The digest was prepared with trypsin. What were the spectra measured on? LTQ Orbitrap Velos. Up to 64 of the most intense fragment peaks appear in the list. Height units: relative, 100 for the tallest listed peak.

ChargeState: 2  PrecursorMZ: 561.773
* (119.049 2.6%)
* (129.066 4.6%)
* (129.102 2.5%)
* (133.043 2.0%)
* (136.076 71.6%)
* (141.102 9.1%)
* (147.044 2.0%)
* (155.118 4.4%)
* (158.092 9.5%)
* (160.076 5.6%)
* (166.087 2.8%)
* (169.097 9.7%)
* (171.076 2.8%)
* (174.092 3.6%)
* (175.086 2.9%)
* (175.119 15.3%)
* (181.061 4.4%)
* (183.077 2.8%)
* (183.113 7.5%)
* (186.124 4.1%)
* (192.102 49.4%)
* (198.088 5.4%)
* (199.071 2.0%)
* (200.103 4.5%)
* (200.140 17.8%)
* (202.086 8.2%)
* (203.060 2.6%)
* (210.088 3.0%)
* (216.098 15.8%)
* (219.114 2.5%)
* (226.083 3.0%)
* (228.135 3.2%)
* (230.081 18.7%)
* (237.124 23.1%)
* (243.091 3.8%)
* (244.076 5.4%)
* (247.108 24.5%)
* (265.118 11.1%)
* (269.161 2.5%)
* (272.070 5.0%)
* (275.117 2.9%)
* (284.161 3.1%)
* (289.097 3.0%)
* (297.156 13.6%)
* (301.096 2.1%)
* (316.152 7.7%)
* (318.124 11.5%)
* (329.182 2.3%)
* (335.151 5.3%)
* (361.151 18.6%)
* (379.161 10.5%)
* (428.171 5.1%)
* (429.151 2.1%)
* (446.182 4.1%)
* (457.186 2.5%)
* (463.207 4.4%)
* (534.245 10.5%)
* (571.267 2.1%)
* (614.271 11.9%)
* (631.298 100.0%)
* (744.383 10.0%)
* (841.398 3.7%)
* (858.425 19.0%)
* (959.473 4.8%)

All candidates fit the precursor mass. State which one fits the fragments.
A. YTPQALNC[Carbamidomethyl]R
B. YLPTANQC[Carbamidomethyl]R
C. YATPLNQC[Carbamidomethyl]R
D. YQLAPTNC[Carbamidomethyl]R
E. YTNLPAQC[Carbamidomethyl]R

Selected: E, YTNLPAQC[Carbamidomethyl]R. Series b and y, matched ions: 5 for A, 4 for B, 4 for C, 3 for D and 11 for E.

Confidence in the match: 99%
Fragment assignments: 133.043 imm(C(cam)); 136.076 imm(Y); 141.102 int. PA-CO; 158.092 y1-NH3; 169.097 int. PA; 175.119 y1; 198.088 int. TN-H2O; 200.103 int. AQ; 200.140 int. NL-CO; 216.098 int. TN; 228.135 int. NL; 237.124 a2; 247.108 b2-H2O; 265.118 b2; 289.097 int. QC[Carbamidomethyl]; 297.156 int. PAQ; 316.152 y5++; 318.124 y2-NH3; 329.182 int. TNL; 335.151 y2; 361.151 b3-H2O; 379.161 b3; 446.182 y3-NH3; 457.186 int. PAQC[Carbamidomethyl]; 463.207 y3; 534.245 y4; 614.271 y5-NH3; 631.298 y5; 744.383 y6; 841.398 y7-NH3; 858.425 y7; 959.473 y8